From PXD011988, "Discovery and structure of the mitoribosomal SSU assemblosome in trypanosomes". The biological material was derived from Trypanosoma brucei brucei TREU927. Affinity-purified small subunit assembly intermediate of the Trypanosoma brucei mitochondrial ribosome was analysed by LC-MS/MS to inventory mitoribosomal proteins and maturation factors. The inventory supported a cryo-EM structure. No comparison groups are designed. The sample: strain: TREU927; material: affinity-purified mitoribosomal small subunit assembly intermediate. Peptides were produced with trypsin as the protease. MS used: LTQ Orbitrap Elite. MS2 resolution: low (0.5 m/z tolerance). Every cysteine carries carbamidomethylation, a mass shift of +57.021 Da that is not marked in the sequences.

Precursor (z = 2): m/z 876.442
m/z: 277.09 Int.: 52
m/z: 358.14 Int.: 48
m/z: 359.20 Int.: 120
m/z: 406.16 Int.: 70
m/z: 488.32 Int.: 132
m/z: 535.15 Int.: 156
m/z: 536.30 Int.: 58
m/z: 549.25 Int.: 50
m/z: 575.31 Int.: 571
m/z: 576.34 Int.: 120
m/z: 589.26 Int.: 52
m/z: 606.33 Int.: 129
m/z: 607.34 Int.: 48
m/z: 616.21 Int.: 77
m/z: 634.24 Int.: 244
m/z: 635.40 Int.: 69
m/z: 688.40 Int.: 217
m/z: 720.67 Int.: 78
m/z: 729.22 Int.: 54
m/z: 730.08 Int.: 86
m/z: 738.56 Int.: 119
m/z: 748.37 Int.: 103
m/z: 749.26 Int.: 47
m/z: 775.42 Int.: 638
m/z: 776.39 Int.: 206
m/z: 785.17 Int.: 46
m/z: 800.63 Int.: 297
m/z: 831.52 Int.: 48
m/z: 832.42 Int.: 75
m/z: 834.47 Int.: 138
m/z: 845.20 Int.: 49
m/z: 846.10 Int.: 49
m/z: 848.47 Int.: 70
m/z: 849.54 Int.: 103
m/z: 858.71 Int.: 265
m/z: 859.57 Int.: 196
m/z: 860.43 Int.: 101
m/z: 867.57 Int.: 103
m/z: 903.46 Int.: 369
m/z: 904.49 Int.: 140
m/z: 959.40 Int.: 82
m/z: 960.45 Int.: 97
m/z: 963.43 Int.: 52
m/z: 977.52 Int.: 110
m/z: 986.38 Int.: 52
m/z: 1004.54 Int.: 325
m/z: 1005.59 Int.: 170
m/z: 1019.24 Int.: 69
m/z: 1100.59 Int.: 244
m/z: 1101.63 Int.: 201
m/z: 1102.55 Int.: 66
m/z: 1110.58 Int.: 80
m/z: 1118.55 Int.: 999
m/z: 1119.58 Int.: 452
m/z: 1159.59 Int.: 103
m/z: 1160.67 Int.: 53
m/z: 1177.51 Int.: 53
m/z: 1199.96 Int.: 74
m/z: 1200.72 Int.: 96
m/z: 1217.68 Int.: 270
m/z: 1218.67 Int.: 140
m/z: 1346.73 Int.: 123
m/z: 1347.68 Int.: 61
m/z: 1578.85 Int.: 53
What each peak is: y3 = 359.20, y4 = 488.32, y5 = 575.31, y6 = 688.40, y7 = 775.42, y8 = 903.46, y9 = 1004.54, y10 = 1118.55, y11 = 1217.68, y12 = 1346.73, y13++ = 738.56, b2 = 277.09, b3 = 406.16, b4 = 535.15, b5 = 634.24, b6 = 748.37, b8 = 977.52, b10 = 1177.51, y9-H2O = 986.38, y10-H2O = 1100.59, b5-H2O = 616.21, b7-H2O = 831.52, b7-NH3 = 832.42, b8-H2O = 959.40, b8-NH3 = 960.45, b10-H2O = 1159.59, a5 = 606.33, precursor-H2O++ = 867.57, b4 isotope = 536.30, y5 isotope = 576.34, b5 isotope = 635.40, b6 isotope = 749.26, y7 isotope = 776.39, y8 isotope = 904.49, y9 isotope = 1005.59, y10-H2O isotope = 1101.63, y10 isotope = 1119.58, y11 isotope = 1218.67, y12 isotope = 1347.68
Proposed sequence: YLEEVNTQSISELAR (near certain)
Modifications: none
Molecular formula: C75H122N20O28
Theoretical neutral mass: 1750.8737 Da
Intensity explained: 76%
Backbone bonds with an ion: 11 of 14
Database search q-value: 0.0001
Protein's organism: Trypanosoma brucei